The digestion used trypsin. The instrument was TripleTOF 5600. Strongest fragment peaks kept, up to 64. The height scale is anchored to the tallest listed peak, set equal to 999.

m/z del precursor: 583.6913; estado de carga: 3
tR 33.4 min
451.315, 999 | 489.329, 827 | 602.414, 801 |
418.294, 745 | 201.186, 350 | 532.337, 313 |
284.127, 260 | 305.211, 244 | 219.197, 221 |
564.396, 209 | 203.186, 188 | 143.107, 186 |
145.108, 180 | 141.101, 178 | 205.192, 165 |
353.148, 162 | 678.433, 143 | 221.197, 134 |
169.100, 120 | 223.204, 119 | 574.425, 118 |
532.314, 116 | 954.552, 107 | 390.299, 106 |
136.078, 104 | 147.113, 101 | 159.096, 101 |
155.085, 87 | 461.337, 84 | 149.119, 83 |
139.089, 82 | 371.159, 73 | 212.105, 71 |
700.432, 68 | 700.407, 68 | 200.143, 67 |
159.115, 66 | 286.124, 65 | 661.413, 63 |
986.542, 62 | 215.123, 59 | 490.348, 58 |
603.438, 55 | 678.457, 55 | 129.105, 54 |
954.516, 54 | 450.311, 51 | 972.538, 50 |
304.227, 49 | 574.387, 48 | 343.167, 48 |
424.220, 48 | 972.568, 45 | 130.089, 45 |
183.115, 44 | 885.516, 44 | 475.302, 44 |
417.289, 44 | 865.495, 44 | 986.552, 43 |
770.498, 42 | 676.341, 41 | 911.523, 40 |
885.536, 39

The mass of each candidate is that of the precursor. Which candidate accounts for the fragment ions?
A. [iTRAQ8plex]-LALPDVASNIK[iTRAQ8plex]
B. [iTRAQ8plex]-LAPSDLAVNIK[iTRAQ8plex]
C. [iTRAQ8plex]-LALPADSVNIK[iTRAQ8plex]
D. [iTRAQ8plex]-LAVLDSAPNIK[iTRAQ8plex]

Choice C ([iTRAQ8plex]-LALPADSVNIK[iTRAQ8plex]).

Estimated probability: 99%
What each peak is: tag ion (305.21), a1 (390.30), b1 (418.29), y1 (451.32), a2 (461.34), b2 (489.33), y2 (564.40), a3 (574.43), b3 (602.41), y3-NH3 (661.41), y3 (678.46), b5 (770.50), b6 (885.54), b7-H2O (954.55), b7 (972.57)